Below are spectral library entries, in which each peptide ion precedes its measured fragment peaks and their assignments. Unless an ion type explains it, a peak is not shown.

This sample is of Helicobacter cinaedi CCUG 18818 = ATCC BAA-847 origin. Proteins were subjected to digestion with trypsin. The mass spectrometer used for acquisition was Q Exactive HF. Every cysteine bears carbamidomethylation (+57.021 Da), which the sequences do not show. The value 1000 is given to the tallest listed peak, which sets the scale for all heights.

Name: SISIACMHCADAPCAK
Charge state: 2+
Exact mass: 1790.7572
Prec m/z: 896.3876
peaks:
110.072;91 (imm. H)
129.103;198 (y1-H2O)
130.086;107 (y1-NH3)
133.043;53 (imm. C(cam))
147.113;195 (y1)
173.129;971 (a2)
200.139;63 (y2-H2O)
201.124;534 (b2)
218.150;292 (y2)
230.096;110 (internal-PC-CO)
232.075;99 (internal-AC)
254.151;50 (internal-SIA-H2O)
258.090;250 (internal-PC)
269.109;44 (internal-MH)
270.145;476 (b3-H2O)
272.159;55 (internal-SIA)
288.155;509 (b3)
298.096;61 (internal-HC)
329.127;182 (internal-APC)
373.244;68 (a4)
378.180;256 (y3)
383.227;220 (b4-H2O)
401.239;59 (b4)
429.137;54 (internal-CMH)
454.266;89 (b5-H2O)
472.282;65 (b5)
475.234;1000 (y4)
484.162;104 (internal-HCAD)
515.215;108 (y9^2+)
546.272;694 (y5)
660.752;170 (y11^2+)
661.299;165 (y6)
696.267;169 (y12^2+)
732.338;224 (y7)
752.814;135 (y13^2+)
796.328;217 (y14^2+)
872.414;104 (a8)
882.388;64 (b8-H2O)
892.362;437 (y8)
900.406;118 (b8)
1029.426;493 (y9)
1032.442;72 (a9)
1060.433;123 (b9)
1131.480;62 (b10)
1160.464;243 (y10)
1246.484;411 (b11)
1289.549;67 (a12)
1317.539;352 (b12)
1320.501;336 (y11)
1391.546;416 (y12)
1591.639;92 (y14)
END
Probability: 99%

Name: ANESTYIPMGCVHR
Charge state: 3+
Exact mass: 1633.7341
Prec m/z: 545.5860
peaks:
102.055;24 (imm. E)
104.053;29 (imm. M)
110.072;67 (imm. H)
136.076;241 (imm. Y)
158.093;23 (a2)
169.061;129 (b2-NH3)
175.119;120 (y1)
186.087;154 (b2)
201.105;71 (internal-PM-CO)
216.098;28 (internal-NE-CO)
226.081;27 (internal-NE-H2O)
229.100;28 (internal-PM)
237.124;104 (internal-TY-CO)
244.093;62 (internal-NE)
265.118;111 (internal-TY)
295.150;25 (y2-NH3)
298.103;45 (b3-NH3)
312.178;36 (y2)
315.129;30 (b3)
334.140;133 (internal-STY-H2O)
352.150;40 (internal-STY)
380.170;17 (y6^2+)
411.246;35 (y3)
428.699;265 (y7^2+)
485.244;28 (y8^2+)
571.272;29 (y4)
628.299;295 (y5)
682.278;42 (internal-PMGCVH)
759.338;200 (y6)
839.367;48 (y7-NH3)
856.391;1000 (y7)
969.479;73 (y8)
1132.545;24 (y9)
END
Probability: 99%

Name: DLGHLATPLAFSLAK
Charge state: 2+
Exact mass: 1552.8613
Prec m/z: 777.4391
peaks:
110.072;685 (imm. H)
120.081;419 (imm. F)
129.102;374 (y1-H2O)
130.086;184 (y1-NH3)
147.113;285 (y1)
157.133;45 (internal-LA-CO)
167.093;316 (internal-GH-CO)
183.149;59 (internal-PL-CO)
185.128;43 (internal-LA)
195.088;288 (internal-GH)
200.138;97 (y2-H2O)
201.123;258 (a2)
211.143;92 (internal-PL)
218.150;349 (y2)
223.155;114 (internal-HL-CO)
229.119;87 (b2)
251.150;198 (internal-HL)
282.180;179 (internal-PLA)
308.171;261 (internal-LGH)
331.233;154 (y3)
379.210;53 (internal-GHLA)
383.228;68 (internal-LATP)
395.203;628 (a4)
418.265;287 (y4)
421.254;57 (internal-LGHL)
423.198;1000 (b4)
429.252;115 (internal-PLAF)
459.757;51 (b9^2+)
495.280;143 (b10^2+)
508.289;312 (a5)
516.281;73 (internal-PLAFS)
536.283;544 (b5)
565.334;273 (y5)
579.323;93 (a6)
603.323;60 (b12-H2O^2+)
607.321;386 (b6)
629.362;63 (internal-PLAFSL)
634.868;152 (y12^2+)
636.374;194 (y6)
663.377;71 (y13^2+)
680.370;45 (a7)
690.358;221 (b7-H2O)
708.365;381 (b7)
768.924;57 (precursor-NH3^2+)
846.508;729 (y8)
918.511;175 (b9)
947.554;368 (y9)
989.539;326 (b10)
1000.580;75 (y10-H2O)
1018.593;926 (y10)
1113.664;46 (y11-H2O)
1131.678;550 (y11)
1136.606;70 (b11)
1205.624;132 (b12-H2O)
END
Probability: 99%

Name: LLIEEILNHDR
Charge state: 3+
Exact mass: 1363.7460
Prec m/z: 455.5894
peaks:
102.055;42 (imm. E)
110.071;57 (imm. H)
158.091;70 (y1-NH3)
175.119;251 (y1)
199.180;1000 (a2)
215.139;330 (internal-IE-CO)
227.175;297 (b2)
243.133;423 (internal-IE)
259.093;196 (internal-EE)
372.178;293 (internal-IEE)
427.201;118 (y3)
439.725;92 (y7-H2O^2+)
504.249;208 (y8-H2O^2+)
504.742;80 (y8-NH3^2+)
513.250;82 (y8^2+)
524.221;101 (y4-NH3)
541.248;471 (y4)
569.792;116 (y9^2+)
654.330;624 (y5)
767.413;216 (y6)
896.450;427 (y7)
1025.500;296 (y8)
END
Probability: 99%

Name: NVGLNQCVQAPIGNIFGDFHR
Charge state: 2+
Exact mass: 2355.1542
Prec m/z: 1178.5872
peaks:
175.119;191 (y1)
186.124;99 (a2)
211.144;25 (internal-PI)
214.119;210 (b2)
228.133;27 (internal-LN)
243.109;102 (internal-NQ)
271.140;178 (b3)
285.158;43 (internal-GLN)
312.178;84 (y2)
384.225;66 (b4)
388.164;57 (internal-QCV)
403.139;59 (internal-NQC)
413.215;63 (internal-GLNQ)
459.248;366 (y3)
481.241;54 (b5-NH3)
498.273;44 (b5)
502.208;35 (internal-NQCV)
574.269;61 (y4)
609.301;99 (b6-NH3)
626.327;71 (b6)
631.294;179 (y5)
769.328;74 (b7-NH3)
777.394;28 (y14-NH3^2+)
778.363;217 (y6)
786.353;36 (b7)
868.401;43 (b8-NH3)
885.433;43 (b8)
891.446;77 (y7)
987.483;22 (y8-H2O)
996.456;37 (b9-NH3)
1005.489;62 (y8)
1013.485;24 (b9)
1045.492;22 (y9-NH3)
1062.511;265 (y9)
1067.493;58 (b10-NH3)
1084.522;42 (b10)
1175.594;46 (y10)
1254.644;43 (y11-H2O)
1255.632;91 (y11-NH3)
1272.649;1000 (y11)
1325.670;24 (y12-H2O)
1326.681;36 (y12-H2O M+1)
1343.686;383 (y12)
1454.720;133 (y13-NH3)
1471.745;225 (y13)
1570.814;118 (y14)
1730.845;93 (y15)
END
Probability: 99%

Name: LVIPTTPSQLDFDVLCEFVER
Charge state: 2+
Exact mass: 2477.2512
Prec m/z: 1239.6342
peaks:
101.072;38 (imm. Q)
157.097;61 (internal-PS-CO)
171.112;160 (internal-PT-CO)
175.119;212 (y1)
181.097;367 (internal-PT-H2O)
183.148;58 (internal-IP-CO)
185.091;169 (internal-PS)
185.165;523 (a2)
199.107;189 (internal-PT)
211.145;84 (internal-IP)
213.159;1000 (b2)
242.150;99 (internal-QL)
282.144;880 (internal-PTT-H2O)
295.140;107 (internal-PSQ-H2O)
300.155;182 (internal-PTT)
304.160;123 (y2)
313.150;243 (internal-PSQ)
326.243;107 (b3)
373.192;76 (internal-VLC)
403.227;108 (y3)
413.237;192 (internal-IPTT)
414.195;83 (internal-TPSQ)
426.235;146 (internal-PSQL)
541.262;200 (internal-PSQLD)
550.295;226 (y4)
607.379;75 (b6-H2O)
661.337;83 (y5-H2O)
679.338;118 (y5)
826.396;99 (y13-H2O^2+)
839.374;393 (y6)
927.442;453 (y15^2+)
952.457;491 (y7)
968.949;195 (y16-H2O^2+)
977.967;106 (y16^2+)
1051.516;465 (y8)
1068.487;96 (y18-NH3^2+)
1077.012;335 (y18^2+)
1166.545;299 (y9)
1313.625;585 (y10)
1428.637;753 (y11)
1541.730;358 (y12)
1756.831;117 (y14)
1853.887;800 (y15)
2153.018;107 (y18)
END
Probability: 99%